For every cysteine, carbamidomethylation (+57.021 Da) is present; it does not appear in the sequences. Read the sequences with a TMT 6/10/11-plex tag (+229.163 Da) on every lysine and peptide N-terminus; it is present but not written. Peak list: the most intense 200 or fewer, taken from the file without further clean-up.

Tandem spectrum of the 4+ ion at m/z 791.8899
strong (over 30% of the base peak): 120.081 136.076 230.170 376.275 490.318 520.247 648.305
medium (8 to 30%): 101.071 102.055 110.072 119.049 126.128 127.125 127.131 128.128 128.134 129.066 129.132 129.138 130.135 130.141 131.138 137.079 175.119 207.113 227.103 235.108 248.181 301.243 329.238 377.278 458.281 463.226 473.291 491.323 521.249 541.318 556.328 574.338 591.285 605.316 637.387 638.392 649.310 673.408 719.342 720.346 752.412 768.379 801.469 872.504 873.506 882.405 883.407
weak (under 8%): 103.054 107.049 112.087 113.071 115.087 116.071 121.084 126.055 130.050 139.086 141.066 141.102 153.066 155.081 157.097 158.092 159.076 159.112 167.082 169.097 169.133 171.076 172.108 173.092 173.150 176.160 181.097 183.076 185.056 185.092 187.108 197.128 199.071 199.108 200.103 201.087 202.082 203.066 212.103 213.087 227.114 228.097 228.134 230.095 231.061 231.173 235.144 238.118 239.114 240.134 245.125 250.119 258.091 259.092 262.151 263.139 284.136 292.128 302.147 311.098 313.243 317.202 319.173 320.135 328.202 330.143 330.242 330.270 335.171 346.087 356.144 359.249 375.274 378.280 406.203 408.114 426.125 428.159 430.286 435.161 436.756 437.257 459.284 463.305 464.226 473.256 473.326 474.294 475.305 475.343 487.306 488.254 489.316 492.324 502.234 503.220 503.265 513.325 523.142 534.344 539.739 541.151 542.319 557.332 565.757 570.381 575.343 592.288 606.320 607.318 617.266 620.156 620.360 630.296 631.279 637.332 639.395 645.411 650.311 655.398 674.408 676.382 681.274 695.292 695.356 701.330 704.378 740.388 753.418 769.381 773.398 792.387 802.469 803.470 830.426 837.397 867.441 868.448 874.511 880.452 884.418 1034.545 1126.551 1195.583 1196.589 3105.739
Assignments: none
Proposed sequence: none found

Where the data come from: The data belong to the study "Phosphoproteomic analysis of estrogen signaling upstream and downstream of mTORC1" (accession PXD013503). The sample comes from Homo sapiens. The sample: strain: MCF-7; material: cells; mixed conditions: estrogen; estrogen plus rapamycin. Measurements were performed with Q Exactive as the instrument.